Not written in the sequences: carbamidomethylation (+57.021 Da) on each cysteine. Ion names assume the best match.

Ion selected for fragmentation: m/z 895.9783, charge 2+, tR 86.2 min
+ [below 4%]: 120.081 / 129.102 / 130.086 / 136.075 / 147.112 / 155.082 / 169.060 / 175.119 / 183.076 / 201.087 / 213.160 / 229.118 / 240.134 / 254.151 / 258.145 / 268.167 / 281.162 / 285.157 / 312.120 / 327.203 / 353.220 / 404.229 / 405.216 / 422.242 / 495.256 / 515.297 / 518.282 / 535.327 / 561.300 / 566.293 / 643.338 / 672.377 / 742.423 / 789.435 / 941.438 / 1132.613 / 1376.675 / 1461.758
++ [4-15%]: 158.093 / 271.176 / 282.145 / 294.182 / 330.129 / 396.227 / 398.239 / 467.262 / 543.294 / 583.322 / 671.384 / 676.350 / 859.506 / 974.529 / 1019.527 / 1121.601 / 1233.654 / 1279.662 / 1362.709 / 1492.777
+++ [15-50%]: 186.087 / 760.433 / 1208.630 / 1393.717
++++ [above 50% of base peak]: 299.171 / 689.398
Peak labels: {"147.112": "y1", "294.182": "y2", "422.242": "y3", "535.327": "y4", "689.398": "y6", "760.433": "y7", "859.506": "y8", "974.529": "y9", "1121.601": "y10", "561.300": "y10^2", "1208.630": "y11", "1279.662": "y12", "1393.717": "y13", "1492.777": "y14", "186.087": "b2", "299.171": "b3", "398.239": "b4", "583.322": "b6", "129.102": "y1-H2O", "130.086": "y1-NH3", "404.229": "y3-H2O", "405.216": "y3-NH3", "672.377": "y6-NH3", "1376.675": "y13-NH3", "169.060": "b2-NH3", "281.162": "b3-H2O", "282.145": "b3-NH3", "495.256": "b5-NH3", "566.293": "b6-NH3", "158.093": "a2", "271.176": "a3", "155.082": "int(PG)", "213.160": "int(LV)", "268.167": "int(VAP)", "285.157": "int(VNA)", "327.203": "int(LVN)", "543.294": "int(PGLQF)", "120.081": "immonium F"}
ID: NALVNASFDVAPGLQFK
Confidence: 99%
Elemental formula: C82H127N21O24 | Theoretical neutral mass: 1789.9363 Da | Precursor mass error: +3.2 ppm | Matched intensity: 82% | Bond coverage: 14 of 16 | Protein: Outer envelope pore protein 37, chloroplastic (LOC101254189, A0A3Q7FY64) | Protein positions: 112-128 | Species: Solanum lycopersicum | Precursor neutral mass: 1789.942 Da

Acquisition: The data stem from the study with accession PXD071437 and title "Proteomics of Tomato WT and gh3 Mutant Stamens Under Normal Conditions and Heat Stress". This one is from Solanum lycopersicum. Stamens ground, lysed in SDT buffer, FASP tryptic digestion, nano-UPLC coupled to Q Exactive Plus orbitrap mass spectrometer. Recorded for this sample: strain: Micro-Tom; material: stamens from 10 mm floral buds. Proteins were subjected to digestion with trypsin.